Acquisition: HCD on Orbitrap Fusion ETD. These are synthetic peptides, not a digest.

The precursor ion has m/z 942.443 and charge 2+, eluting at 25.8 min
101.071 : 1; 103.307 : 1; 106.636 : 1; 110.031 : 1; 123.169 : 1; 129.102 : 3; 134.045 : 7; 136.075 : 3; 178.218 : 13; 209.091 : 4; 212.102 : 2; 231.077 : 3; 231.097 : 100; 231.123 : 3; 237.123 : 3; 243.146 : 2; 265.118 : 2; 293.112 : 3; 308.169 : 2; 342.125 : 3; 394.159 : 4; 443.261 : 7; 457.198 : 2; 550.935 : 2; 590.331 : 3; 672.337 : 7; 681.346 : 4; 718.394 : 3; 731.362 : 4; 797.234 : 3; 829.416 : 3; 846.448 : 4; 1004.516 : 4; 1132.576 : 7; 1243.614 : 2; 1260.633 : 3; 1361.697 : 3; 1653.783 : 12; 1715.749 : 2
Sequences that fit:
#1 KNTVFQQGTQQTYEPD: 0.99
Modified residues: none | Intensity explained: 80% | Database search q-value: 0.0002 | Observed mass: 1882.871 Da | Termini: one end was not made by the enzyme
Marked peaks: 231.10 (y2) | 1653.78 (b14) | 443.26 (b4) | 134.05 (y1) | 1132.58 (b10) | 672.34 (b12-H2O++) | 681.35 (b12++) | 846.45 (b7) | 1004.52 (b9) | 394.16 (int(TYE)) | 1361.70 (b12) | 136.08 (immonium Y) | 342.13 (y3-H2O) | 1260.63 (b11) | 590.33 (b5) | 293.11 (int(YE)) | 718.39 (b6) | 237.12 (int(TY-CO)) | 829.42 (b7-NH3) | 243.15 (b2) | 265.12 (int(TY)) | 1243.61 (b11-NH3) | 101.07 (immonium Q)